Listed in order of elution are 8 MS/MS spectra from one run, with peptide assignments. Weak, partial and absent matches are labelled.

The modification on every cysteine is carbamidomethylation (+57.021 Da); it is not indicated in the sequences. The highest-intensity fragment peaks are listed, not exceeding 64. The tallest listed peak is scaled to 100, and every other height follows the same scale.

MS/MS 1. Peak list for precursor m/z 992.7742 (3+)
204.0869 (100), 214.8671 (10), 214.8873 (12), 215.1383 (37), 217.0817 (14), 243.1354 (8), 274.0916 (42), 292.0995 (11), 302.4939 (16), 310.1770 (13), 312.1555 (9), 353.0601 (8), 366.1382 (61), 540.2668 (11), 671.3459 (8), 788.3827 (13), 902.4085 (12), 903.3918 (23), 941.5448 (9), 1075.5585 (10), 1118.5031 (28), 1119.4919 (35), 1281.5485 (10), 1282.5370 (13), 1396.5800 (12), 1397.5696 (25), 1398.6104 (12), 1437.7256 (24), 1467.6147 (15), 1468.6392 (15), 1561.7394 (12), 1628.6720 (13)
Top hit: ELSSFIDKGQELCADYSEN(+0.98)TFTEYK at M+1 (possible); or ELSSFIDKGQ(+0.98)ELCADYSENTFTEYK at M+1 (unlikely); or ELSSFIDKGQ(+0.98)ELCADYSEN(+0.98)TFTEYK (unlikely)
A deamidated peptide is hard to tell from a heavier isotope of the unmodified one.
Measured neutral mass: 2975.301 Da (M+1 peak)
Assignments (first sequence): 215.14 [a2] | 243.14 [b2] | 310.18 [y2] | 312.16 [b3-H2O] | 540.27 [y4] | 788.38 [y6] | 903.39 [y7] | 1119.49 [y9] | 1282.54 [y10] | 1397.57 [y11] | 1468.64 [y12] | 1561.74 [b14-NH3] | 1628.67 [y13]

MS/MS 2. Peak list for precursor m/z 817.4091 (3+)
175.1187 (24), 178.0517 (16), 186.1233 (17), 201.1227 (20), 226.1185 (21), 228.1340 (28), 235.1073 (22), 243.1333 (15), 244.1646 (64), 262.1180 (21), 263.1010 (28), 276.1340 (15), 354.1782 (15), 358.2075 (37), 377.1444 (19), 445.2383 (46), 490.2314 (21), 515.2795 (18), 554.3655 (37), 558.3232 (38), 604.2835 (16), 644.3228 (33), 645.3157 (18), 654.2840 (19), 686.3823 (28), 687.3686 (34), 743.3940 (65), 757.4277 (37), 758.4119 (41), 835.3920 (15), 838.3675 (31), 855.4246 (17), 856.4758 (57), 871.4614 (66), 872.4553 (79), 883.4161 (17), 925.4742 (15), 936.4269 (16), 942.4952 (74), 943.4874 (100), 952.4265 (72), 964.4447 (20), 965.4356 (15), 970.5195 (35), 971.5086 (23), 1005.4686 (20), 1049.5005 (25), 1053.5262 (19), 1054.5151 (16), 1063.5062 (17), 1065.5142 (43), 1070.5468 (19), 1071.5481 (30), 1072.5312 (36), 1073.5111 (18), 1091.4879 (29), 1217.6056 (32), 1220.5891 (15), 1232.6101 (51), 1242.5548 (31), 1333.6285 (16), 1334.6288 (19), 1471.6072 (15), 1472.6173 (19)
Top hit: GESKLEVLNFDFQANAQ(+0.98)LSNPK (unlikely); or GESKLEVLNFDFQAN(+0.98)AQLSNPK (unlikely); or GESKLEVLNFDFQ(+0.98)ANAQLSNPK (unlikely)
The peaks do not settle the modification site.
Measured neutral mass: 2449.205 Da
Assignments (first sequence): 201.12 [internal LS] | 228.13 [internal LN] | 235.11 [internal FD-CO] | 243.13 [internal LE] | 244.16 [y2] | 262.12 [internal NF] | 263.10 [internal FD] | 276.13 [internal FQ] | 358.21 [y3] | 377.14 [internal NFD] | 445.24 [y4] | 490.23 [internal LNFD] | 515.28 [b5] | 558.32 [y5] | 644.32 [b6] | 687.37 [y6] | 743.39 [b7] | 758.41 [y7] | 855.42 [y8-NH3] | 856.48 [b8] | 872.46 [y8] | 925.47 [y9-H2O] | 943.49 [y9] | 970.52 [b9] | 1053.53 [y10-H2O] | 1054.52 [y10-NH3] | 1071.55 [y10] | 1232.61 [b11] | 1333.63 [y12] | 1334.63 [y12 13C]

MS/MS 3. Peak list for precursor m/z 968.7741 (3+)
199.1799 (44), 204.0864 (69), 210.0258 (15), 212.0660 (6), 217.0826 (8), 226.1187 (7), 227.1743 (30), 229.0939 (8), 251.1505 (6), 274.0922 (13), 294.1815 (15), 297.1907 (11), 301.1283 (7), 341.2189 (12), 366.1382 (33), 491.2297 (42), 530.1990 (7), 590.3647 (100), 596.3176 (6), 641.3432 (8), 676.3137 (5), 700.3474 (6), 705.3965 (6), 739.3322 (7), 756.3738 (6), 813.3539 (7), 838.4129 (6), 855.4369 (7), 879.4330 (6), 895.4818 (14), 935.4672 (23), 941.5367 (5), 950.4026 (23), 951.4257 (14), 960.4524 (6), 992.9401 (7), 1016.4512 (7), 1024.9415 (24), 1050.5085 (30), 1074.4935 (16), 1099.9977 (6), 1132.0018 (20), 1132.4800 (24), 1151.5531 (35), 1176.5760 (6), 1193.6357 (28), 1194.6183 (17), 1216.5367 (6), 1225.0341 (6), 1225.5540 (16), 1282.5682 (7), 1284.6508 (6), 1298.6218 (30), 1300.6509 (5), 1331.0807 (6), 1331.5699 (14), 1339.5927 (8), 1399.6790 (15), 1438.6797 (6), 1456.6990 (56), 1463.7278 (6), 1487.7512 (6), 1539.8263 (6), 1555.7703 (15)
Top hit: LLNNWDVCADM(+15.99)VGTFTDTEDPAKFK at M+1 (likely); or LLNN(+0.98)WDVCADM(+15.99)VGTFTDTEDPAKFK (unlikely)
A deamidated peptide is hard to tell from a heavier isotope of the unmodified one.
Measured neutral mass: 2903.300 Da (M+1 peak)
Assignments (first sequence): 199.18 [a2] | 217.08 [internal TD] | 227.17 [b2] | 229.09 [internal NN] | 294.18 [y2] | 297.19 [internal PAK] | 301.13 [internal NW] | 341.22 [b3] | 530.20 [internal NNWD] | 590.36 [y5] | 641.34 [b5] | 700.35 [y12++] | 705.40 [y6] | 739.33 [b6-NH3] | 756.37 [b6] | 838.41 [b7-NH3] | 855.44 [b7] | 935.47 [y8] | 1016.45 [y18-NH3++] | 1024.94 [y18++] | 1050.51 [y9] | 1074.49 [y19++] | 1100.00 [y20-CH4SO++] | 1132.00 [y20++] | 1151.55 [y10] | 1216.54 [y21-NH3++] | 1225.03 [y21++] | 1298.62 [y11] | 1399.68 [y12] | 1438.68 [y13-H2O] | 1456.70 [y13] | 1555.77 [y14]

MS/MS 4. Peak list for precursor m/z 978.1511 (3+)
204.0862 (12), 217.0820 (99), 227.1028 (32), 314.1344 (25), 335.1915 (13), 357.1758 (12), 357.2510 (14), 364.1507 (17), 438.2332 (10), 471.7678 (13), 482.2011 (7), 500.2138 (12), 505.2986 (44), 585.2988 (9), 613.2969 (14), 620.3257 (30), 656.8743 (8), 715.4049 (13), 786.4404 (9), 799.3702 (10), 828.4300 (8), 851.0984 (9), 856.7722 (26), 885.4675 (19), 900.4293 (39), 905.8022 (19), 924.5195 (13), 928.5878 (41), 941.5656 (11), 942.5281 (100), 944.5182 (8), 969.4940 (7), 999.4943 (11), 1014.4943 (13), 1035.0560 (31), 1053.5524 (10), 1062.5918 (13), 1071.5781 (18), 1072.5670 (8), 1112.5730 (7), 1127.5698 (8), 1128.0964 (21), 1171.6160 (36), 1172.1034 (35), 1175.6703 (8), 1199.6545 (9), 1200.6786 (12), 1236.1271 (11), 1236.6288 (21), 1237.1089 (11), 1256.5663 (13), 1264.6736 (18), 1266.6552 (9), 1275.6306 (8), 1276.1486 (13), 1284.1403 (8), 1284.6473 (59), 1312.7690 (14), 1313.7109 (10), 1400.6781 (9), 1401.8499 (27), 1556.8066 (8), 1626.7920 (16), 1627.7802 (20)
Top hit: SEFPESWLWNVEDLKEPPKN(+0.98)GISTK at M+1 (probable)
Chemical formula: C134H199N31O43 | Measured neutral mass: 2931.431 Da (M+1 peak)
Assignments: 217.08 [b2] | 227.10 [internal PE] | 314.13 [internal PES] | 335.19 [y3] | 364.15 [b3] | 438.23 [internal PPKN(+0.98)] | 471.77 [y9++] | 500.21 [internal PESW] | 505.30 [y5] | 613.30 [internal PESWL] | 620.33 [y6] | 656.87 [y12++] | 828.43 [y15++] | 856.77 [y22+++] | 885.47 [y16++] | 924.52 [y9-H2O] | 942.53 [y9] | 969.49 [y17-H2O++] | 1035.06 [y18++] | 1053.55 [y10-H2O] | 1071.58 [y10] | 1128.10 [y19++] | 1171.62 [y20++] | 1199.65 [y11] | 1236.13 [y21++] | 1236.63 [y21++ 13C] | 1275.63 [y22-H2O++] | 1276.15 [y22-NH3++] | 1284.65 [y22++] | 1312.77 [y12] | 1556.81 [y14]

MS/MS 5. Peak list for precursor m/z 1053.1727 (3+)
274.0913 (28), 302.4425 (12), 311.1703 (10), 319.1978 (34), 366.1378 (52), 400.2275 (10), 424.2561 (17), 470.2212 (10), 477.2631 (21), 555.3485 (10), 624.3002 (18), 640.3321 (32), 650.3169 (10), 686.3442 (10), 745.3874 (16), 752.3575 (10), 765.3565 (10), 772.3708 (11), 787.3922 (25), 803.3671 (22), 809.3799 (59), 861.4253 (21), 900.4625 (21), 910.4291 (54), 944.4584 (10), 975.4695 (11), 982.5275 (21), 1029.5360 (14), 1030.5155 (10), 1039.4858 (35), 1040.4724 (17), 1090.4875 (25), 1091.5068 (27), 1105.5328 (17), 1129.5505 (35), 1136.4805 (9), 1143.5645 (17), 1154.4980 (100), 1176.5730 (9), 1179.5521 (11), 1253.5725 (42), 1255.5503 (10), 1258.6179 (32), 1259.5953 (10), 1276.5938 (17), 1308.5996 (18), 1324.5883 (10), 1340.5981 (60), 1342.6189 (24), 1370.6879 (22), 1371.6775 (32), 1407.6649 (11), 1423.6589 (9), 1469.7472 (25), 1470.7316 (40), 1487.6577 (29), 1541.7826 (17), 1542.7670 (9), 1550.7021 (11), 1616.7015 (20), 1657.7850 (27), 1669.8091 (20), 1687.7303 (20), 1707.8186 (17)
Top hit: KDPEGLFLQDN(+0.98)IVAEFSVDETGQM(+15.99)SATAK (possible); or KDPEGLFLQ(+0.98)DNIVAEFSVDETGQM(+15.99)SATAK (unlikely); or KDPEGLFLQDNIVAEFSVDETGQM(+15.99)SATAK at M+1 (unlikely)
Measured neutral mass: 3156.496 Da
Assignments (first sequence): 319.20 [y3] | 470.22 [b4] | 477.26 [y5] | 624.30 [y6] | 640.33 [b6] | 686.34 [b12++] | 745.39 [y8-CH4SO] | 752.36 [y7] | 787.39 [b7] | 809.38 [y8] | 900.46 [b16-H2O++] | 910.43 [y9] | 944.46 [b17-NH3++] | 975.47 [y10-CH4SO] | 1039.49 [y10] | 1136.48 [y11-H2O] | 1143.56 [b10] | 1154.50 [y11] | 1253.57 [y12] | 1258.62 [b11] | 1259.60 [y23++] | 1276.59 [y13-CH4SO] | 1340.60 [y13] | 1371.68 [b12] | 1423.66 [y14-CH4SO] | 1470.73 [b13] | 1487.66 [y14] | 1541.78 [b14] | 1616.70 [y15] | 1687.73 [y16]

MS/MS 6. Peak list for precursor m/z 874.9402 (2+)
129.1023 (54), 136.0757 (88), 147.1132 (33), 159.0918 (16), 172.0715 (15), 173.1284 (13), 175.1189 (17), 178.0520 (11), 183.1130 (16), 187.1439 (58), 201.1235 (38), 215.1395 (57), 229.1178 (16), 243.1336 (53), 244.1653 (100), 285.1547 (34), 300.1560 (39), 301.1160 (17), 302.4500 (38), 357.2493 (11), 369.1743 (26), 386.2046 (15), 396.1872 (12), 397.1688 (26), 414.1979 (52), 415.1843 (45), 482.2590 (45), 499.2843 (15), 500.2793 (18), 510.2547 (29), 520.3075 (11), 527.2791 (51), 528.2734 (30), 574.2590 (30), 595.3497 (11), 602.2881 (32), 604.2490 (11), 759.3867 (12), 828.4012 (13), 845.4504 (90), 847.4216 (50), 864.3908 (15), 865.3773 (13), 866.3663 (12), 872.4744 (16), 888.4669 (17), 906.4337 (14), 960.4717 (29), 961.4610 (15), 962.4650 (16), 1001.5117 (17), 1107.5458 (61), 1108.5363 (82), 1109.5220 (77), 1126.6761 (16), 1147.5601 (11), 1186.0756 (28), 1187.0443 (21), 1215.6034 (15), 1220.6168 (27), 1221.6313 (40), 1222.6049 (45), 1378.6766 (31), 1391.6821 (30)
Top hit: IEGNLIFDPN(+0.98)N(+0.98)YLPK (probable)
Chemical formula: C81H121N17O26 | Measured neutral mass: 1747.866 Da
Assignments: 129.10 [y1-H2O] | 136.08 [imm Y] | 147.11 [y1] | 215.14 [a2] | 243.13 [b2] | 244.17 [y2] | 285.15 [internal GNL] | 300.16 [b3] | 301.12 [internal EGN] | 357.25 [y3] | 386.20 [a4] | 396.19 [b4-H2O] | 397.17 [b4-NH3] | 414.20 [b4] | 499.28 [a5] | 510.25 [b5-NH3] | 520.31 [y4] | 527.28 [b5] | 847.42 [y7] | 1109.52 [y9] | 1222.60 [y10]

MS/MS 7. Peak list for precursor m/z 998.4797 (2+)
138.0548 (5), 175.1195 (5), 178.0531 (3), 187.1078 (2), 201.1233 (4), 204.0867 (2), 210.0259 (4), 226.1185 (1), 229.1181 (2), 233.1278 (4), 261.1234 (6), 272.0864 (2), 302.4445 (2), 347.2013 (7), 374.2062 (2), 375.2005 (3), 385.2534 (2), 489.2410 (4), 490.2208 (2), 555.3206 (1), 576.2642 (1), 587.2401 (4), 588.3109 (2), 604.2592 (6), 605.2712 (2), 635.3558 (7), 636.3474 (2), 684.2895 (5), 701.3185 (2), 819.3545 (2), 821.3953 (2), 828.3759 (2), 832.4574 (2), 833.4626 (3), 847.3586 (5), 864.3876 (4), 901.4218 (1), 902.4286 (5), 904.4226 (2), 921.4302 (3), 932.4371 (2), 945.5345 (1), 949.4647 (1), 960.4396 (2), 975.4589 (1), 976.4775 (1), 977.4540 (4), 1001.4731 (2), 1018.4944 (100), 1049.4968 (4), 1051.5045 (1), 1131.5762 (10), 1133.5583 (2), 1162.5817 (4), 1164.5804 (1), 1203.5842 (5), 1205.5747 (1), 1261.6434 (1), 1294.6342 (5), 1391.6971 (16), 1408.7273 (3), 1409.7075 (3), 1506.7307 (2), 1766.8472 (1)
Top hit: none found
Measured neutral mass: 1994.945 Da

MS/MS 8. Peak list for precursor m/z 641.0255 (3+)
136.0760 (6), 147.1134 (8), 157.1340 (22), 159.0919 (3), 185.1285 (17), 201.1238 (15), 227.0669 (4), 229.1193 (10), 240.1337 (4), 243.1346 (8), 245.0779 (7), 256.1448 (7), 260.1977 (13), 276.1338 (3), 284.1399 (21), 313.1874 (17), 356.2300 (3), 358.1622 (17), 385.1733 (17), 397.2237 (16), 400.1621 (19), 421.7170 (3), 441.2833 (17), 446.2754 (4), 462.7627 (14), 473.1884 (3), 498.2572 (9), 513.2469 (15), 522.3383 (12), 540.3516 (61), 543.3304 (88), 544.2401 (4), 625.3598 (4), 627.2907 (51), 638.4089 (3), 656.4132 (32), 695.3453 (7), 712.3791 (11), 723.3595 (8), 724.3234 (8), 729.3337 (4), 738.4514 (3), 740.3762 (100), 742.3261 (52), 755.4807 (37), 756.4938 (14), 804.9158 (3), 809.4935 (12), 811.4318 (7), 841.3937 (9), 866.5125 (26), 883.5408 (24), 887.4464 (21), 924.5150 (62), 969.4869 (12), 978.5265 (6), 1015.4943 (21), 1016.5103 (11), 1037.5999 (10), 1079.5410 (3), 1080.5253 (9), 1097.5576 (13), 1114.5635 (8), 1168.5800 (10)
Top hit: unassigned
Measured neutral mass: 1920.055 Da

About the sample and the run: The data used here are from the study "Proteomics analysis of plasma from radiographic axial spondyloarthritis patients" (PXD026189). Biological source: Homo sapiens. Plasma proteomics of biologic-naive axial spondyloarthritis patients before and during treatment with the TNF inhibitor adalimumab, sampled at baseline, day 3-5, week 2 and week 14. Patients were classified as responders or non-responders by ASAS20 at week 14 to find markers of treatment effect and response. Plasma depleted of six abundant proteins (Hu6 affinity cartridge), short SDS-PAGE migration, single band excised, trypsin digestion, label-free LC-MS/MS on Q Exactive HF. The sample: material: depleted plasma; treatment: adalimumab; clinical group: axial spondyloarthritis, non-responder. The digesting enzyme was trypsin. Measured on Q Exactive HF.